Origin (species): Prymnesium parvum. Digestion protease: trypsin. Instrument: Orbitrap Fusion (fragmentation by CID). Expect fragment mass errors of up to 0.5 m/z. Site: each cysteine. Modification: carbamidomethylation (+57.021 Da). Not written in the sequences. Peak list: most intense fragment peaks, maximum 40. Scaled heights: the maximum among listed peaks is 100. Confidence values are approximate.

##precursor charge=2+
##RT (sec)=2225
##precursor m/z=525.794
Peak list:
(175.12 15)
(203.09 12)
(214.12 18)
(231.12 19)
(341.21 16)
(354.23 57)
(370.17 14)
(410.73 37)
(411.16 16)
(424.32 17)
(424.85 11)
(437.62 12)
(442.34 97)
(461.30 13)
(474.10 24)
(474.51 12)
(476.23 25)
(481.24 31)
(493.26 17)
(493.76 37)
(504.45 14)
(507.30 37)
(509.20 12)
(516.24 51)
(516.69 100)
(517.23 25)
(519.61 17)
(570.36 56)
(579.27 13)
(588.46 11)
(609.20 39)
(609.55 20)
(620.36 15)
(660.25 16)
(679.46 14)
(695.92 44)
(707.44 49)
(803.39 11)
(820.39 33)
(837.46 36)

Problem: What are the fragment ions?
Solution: 175.12 is y1; 203.09 is a2; 214.12 is y2-H2O; 231.12 is b2; 354.23 is y6++; 410.73 is y7++; 424.32 is y4-H2O; 442.34 is y4; 476.23 is y8++; 481.24 is b4; 516.69 is precursor-H2O++; 570.36 is y5; 609.20 is b5; 707.44 is y6; 820.39 is y7

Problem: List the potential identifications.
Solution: VMIHQPLGR
ID confidence: confident